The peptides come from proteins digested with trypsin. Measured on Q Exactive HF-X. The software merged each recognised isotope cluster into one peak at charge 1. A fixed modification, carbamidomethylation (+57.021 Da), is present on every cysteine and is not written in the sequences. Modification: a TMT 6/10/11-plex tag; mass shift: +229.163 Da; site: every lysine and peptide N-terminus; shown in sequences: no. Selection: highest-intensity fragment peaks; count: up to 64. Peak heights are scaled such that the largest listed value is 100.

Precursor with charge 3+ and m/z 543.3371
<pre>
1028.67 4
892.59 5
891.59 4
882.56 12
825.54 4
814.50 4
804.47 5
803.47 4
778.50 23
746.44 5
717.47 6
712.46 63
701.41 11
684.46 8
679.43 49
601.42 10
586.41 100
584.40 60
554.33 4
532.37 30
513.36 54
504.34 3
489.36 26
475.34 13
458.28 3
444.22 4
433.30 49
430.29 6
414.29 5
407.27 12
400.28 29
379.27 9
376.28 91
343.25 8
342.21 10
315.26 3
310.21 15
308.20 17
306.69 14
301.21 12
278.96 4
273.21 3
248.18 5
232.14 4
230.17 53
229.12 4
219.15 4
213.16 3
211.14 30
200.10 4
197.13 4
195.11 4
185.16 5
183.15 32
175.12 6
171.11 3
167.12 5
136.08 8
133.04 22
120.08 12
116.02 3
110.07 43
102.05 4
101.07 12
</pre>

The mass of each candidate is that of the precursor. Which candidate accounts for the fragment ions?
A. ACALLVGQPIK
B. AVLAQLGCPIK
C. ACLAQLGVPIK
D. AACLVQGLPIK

AVLAQLGCPIK, option B. Matched b and y ions per candidate: 5 for A, 12 for B, 5 for C and 4 for D.

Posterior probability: 99%
Identified fragments:
- Q immonium, 101.07
- C(cam) immonium, 133.04
- internal LG, 171.11
- internal PI-CO, 183.15
- internal VL-CO, 185.16
- internal AQ, 200.10
- internal PI, 211.14
- internal VL, 213.16
- intact tag, 230.17
- a1+, 273.21
- b1+, 301.21
- y1+, 376.28
- b2+, 400.28
- y2+, 489.36
- b3+, 513.36
- b4+, 584.40
- y3+, 586.41
- a5+, 684.46
- b5+, 712.46
- y4+, 746.44
- y5+, 803.47
- parent++, 814.50
- b6+, 825.54
- b7+, 882.56